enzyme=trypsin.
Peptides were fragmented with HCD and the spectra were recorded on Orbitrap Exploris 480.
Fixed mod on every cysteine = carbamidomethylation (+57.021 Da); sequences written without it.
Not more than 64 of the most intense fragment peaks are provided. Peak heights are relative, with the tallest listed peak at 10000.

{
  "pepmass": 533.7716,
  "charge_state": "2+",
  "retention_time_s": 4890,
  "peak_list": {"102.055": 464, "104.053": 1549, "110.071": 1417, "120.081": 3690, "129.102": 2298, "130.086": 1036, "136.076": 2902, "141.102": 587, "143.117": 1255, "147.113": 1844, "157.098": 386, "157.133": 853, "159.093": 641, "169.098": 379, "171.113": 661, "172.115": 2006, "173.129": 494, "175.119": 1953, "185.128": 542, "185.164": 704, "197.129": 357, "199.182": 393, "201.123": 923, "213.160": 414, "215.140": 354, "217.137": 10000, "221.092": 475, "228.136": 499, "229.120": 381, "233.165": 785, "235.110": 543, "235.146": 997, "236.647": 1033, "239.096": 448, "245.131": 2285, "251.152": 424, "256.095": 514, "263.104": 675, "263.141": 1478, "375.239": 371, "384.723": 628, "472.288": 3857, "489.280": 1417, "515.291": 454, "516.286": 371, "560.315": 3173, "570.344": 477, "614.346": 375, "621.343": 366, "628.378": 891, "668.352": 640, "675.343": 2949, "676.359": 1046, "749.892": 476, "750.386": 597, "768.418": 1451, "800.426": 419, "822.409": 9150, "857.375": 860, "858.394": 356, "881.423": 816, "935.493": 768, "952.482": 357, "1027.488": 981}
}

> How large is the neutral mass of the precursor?
(m/z − 1.00728) × 2 = 1065.529 Da.

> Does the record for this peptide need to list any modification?
No, nothing to report.

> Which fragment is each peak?
- y1 +R, 175.119
- y5, 489.280
- y6 +A, 560.315
- y7 +D, 675.343
- y8 +F, 822.409
- y9 +I, 935.493
- b2 +MI, 245.131
- a2, 217.137
- FD-CO internal, 235.110
- FD internal, 263.104
- immonium M, 104.053
- immonium F, 120.081

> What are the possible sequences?
MIFDAGSGLR (confident, 99%)
Apparently also in the isolation window: VAAEHFSDIGVPSLR (3+, m/z 533.28): b2 171.113, y4 472.288, y6 628.378, b8 857.375, b10 1027.488